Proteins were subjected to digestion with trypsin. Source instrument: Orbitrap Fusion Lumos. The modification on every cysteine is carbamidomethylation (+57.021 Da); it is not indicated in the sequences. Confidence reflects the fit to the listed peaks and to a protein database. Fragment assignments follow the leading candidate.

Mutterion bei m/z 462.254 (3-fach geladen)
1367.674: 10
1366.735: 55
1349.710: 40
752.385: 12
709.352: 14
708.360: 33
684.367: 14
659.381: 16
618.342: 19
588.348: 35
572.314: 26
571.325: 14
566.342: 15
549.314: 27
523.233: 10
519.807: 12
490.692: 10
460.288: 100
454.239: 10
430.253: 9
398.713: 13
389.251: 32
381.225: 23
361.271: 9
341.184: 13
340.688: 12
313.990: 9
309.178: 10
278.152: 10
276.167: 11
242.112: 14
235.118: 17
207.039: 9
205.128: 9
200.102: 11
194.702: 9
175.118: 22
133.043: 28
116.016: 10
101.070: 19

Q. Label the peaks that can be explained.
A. 175.118 y1 +R | 276.167 y2 +T | 389.251 y3 +L | 460.288 y4 +A | 588.348 y5 +Q | 659.381 y6 +A | 572.314 y10++ | 566.342 b5 | 571.325 y5-NH3 | 381.225 b3-NH3 | 549.314 b5-NH3 | 708.360 b6-H2O | 709.352 b6-NH3 | 101.070 a1 | 200.102 int. AQ | 133.043 imm(C(cam))

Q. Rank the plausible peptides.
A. {"QLRPACAQALTR": "99%"}